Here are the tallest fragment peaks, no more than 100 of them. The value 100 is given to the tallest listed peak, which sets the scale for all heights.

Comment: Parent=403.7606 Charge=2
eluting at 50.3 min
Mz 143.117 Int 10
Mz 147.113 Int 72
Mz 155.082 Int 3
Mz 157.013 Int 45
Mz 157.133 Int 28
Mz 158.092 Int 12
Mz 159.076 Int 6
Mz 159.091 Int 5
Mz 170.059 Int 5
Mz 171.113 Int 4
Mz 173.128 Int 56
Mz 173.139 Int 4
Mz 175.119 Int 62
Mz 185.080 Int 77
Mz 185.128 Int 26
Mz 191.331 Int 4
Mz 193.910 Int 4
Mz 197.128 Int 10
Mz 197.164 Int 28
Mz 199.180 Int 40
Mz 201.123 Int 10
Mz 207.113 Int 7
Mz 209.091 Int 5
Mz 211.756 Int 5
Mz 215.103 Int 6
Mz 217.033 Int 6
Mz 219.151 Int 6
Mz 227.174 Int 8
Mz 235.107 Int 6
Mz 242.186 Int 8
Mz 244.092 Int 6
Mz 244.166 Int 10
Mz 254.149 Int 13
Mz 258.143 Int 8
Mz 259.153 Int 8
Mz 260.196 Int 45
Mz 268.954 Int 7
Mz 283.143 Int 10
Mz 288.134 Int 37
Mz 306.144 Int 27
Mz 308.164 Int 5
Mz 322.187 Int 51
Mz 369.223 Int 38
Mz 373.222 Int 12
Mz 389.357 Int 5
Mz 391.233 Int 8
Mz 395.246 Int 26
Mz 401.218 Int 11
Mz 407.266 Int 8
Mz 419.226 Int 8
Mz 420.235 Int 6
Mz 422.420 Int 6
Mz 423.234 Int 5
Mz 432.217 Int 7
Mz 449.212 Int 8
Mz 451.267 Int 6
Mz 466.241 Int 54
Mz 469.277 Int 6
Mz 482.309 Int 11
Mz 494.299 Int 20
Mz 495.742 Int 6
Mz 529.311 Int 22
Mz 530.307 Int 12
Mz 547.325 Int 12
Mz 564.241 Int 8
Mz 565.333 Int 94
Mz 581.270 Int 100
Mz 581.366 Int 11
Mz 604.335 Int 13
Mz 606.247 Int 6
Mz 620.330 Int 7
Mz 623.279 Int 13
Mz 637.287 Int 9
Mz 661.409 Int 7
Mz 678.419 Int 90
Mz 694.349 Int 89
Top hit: KLASFLK (secure, 99%)
Molecular formula: C39H67N9O9
Calculated monoisotopic mass: 805.5062 Da
Error: +0.6 ppm
Matched intensity: 31%
Bond coverage: 6 of 6
Measured neutral mass: 805.507 Da
Explained peaks:
* 147.113 = y1
* 242.186 = b2
* 260.196 = y2
* 288.134 = internal ASF-H2O
* 306.144 = internal ASF
* 395.246 = precursor-NH3++
* 407.266 = y3
* 419.226 = internal LASF
* 494.299 = y4
* 529.311 = b5-H2O
* 547.325 = b5
* 565.333 = y5
* 678.419 = y6

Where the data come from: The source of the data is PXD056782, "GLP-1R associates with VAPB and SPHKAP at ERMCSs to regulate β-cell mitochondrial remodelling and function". Sample species: Rattus norvegicus. The sample: material: beta cell line (insulinoma cells); extract: anti-FLAG co-immunoprecipitate, on-bead tryptic digest. The peptides come from proteins digested with trypsin. Tandem mass spectra were obtained on Q Exactive by means of HCD fragmentation.